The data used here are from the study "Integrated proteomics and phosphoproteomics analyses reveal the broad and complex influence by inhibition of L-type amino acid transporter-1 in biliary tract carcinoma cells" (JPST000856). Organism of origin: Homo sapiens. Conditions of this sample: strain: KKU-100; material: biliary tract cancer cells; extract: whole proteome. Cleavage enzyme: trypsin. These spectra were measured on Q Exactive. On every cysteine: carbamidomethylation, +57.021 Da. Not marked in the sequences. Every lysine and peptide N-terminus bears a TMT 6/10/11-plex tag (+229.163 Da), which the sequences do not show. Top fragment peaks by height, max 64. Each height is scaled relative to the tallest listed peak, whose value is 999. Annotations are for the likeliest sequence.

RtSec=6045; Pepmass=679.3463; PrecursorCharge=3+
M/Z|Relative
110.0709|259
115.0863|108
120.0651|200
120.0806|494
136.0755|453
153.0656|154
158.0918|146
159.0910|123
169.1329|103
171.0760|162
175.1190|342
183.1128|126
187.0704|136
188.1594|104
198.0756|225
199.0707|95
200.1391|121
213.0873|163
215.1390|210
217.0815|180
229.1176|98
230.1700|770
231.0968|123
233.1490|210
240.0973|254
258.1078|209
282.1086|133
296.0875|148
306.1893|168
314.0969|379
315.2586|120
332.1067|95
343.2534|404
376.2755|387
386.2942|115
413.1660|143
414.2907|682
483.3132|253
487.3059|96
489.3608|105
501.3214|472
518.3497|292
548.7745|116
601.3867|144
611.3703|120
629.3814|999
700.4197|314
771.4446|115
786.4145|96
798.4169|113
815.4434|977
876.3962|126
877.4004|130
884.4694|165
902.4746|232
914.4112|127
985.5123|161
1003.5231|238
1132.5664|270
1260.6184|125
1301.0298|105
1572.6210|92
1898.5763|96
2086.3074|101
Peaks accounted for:
120.0651	y1 +T
233.1490	y2 +L
343.2534	b1 +L
414.2907	b2 +A
501.3214	b3 +S
629.3814	b4 +Q
700.4197	b5 +A
815.4434	b6 +D
902.4746	b7 +S
1003.5231	b8 +T
1132.5664	b9 +E
1260.6184	b10 +Q
215.1390	y2-H2O
483.3132	b3-H2O
611.3703	b4-H2O
798.4169	b6-NH3
884.4694	b7-H2O
985.5123	b8-H2O
315.2586	a1
386.2942	a2
601.3867	a4
187.0704	int. AD
199.0707	int. DT-H2O
213.0873	int. TE-H2O
217.0815	int. DT
231.0968	int. TE
240.0973	int. EQ-H2O
258.1078	int. EQ
314.0969	int. DDT-H2O
332.1067	int. DDT
230.1700	intact tag
First choice: LASQADSTEQVDDTILT (high)
Elemental formula: C82[13C]4H143N20[15N]O35
Monoisotopic mass: 2035.0160 Da
Error: +0.5 ppm
Cleavages seen: 12 of 16
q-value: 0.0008
Organism: Homo sapiens
Neutral mass: 2035.017 Da